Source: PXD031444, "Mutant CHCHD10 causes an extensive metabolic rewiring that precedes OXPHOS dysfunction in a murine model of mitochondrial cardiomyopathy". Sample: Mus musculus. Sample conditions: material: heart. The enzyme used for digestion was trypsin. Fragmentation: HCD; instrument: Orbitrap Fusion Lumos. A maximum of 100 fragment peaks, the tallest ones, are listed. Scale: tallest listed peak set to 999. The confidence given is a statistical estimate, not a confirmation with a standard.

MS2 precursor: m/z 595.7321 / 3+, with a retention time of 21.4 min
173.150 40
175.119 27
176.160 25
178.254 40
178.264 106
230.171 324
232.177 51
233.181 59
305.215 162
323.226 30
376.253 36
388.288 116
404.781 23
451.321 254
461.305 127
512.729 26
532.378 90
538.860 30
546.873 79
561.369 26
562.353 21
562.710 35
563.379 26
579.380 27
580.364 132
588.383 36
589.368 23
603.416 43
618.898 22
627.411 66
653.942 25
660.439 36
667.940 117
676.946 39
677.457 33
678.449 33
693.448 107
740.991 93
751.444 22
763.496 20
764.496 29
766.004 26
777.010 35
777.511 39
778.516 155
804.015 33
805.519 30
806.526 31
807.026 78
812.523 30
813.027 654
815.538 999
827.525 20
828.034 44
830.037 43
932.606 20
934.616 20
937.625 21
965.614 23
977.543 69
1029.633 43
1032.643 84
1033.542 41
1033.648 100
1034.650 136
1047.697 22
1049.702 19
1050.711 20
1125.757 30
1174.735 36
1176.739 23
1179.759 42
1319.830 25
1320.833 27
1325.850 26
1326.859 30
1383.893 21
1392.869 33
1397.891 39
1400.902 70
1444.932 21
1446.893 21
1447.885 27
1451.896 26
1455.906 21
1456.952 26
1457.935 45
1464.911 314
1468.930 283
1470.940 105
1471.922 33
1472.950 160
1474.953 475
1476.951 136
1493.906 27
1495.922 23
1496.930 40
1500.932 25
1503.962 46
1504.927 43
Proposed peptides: {"VK[+304.2071]QK[+304.2071]LEK[+304.2071]": "moderate"}
Explained peaks: y1 (451.321), y2 (580.364), y3 (693.448), y4 (1125.757), y4²⁺ (563.379), y5²⁺ (627.411), y6³⁺ (562.710), b2 (532.378), b3 (660.439), b4²⁺ (546.873), b5²⁺ (603.416), b6²⁺ (667.940), y2-H2O (562.353), y5-NH3²⁺ (618.898), cleaved tag (305.215)